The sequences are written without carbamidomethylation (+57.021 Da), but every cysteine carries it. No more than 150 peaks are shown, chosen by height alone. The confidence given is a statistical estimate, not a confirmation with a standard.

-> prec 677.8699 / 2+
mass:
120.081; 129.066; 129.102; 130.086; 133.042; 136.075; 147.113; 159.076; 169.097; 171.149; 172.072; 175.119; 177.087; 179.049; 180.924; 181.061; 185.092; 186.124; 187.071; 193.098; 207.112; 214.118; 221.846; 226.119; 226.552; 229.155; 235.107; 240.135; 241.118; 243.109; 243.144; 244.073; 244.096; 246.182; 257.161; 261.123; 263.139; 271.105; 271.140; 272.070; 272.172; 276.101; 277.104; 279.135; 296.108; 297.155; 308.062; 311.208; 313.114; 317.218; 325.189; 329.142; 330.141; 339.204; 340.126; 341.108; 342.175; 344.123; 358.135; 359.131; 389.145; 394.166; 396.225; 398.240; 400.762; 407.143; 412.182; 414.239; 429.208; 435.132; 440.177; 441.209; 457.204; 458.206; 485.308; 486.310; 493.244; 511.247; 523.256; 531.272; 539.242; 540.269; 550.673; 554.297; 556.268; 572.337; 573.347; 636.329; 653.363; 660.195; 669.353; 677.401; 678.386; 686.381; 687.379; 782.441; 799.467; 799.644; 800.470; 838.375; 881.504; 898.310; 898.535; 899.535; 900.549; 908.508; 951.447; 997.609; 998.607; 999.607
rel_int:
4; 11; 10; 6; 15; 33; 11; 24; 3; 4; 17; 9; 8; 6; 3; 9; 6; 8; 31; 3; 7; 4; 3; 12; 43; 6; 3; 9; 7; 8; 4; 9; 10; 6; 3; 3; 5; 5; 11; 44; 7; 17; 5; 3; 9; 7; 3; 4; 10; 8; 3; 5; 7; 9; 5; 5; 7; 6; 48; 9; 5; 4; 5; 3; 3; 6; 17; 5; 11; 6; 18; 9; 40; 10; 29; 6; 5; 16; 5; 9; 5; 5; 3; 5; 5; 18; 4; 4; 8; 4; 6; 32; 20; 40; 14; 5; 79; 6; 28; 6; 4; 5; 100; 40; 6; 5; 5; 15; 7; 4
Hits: {"DAGNVVINSPAAVK": "high, 99%"}
Modified residues: none
Explained intensity: 57%
Source protein: ABC transporter substrate-binding protein (CBS1_00235, A0ABX5QVM0)
Cleavage: one end was not made by the enzyme
Residues whose order the peaks leave open: D1-A2, G3-N4, P10-A11
What each peak is:
mz,ion
129.07,int. AG
129.10,y1-H2O
130.09,y1-NH3
147.11,y1
159.08,a2
169.10,int. PA
172.07,int. GN
185.09,int. SP
186.12,int. NV-CO
187.07,b2
214.12,int. NV
229.16,y2-NH3
240.14,int. PAA
243.11,int. AGN
246.18,y2
271.14,int. GNV
317.22,y3
330.14,a4
339.20,int. PAAV
340.13,b4-H2O
341.11,b4-NH3
342.18,int. AGNV
358.14,b4
429.21,a5
440.18,b5-NH3
457.20,b5
458.21,b5 M+1
485.31,y5
486.31,y5 M+1
539.24,b6-NH3
556.27,b6
572.34,y6
669.35,b7
686.38,y7
687.38,y7 M+1
782.44,y8-NH3
799.47,y8
800.47,y8 M+1
881.50,y9-NH3
898.54,y9
899.54,y9 M+1
997.61,y10
998.61,y10 M+1
999.61,y10 M+2

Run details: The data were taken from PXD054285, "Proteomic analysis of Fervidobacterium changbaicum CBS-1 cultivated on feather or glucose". organism=Fervidobacterium changbaicum. Digest: trypsin. Instrument: Orbitrap Exploris 480.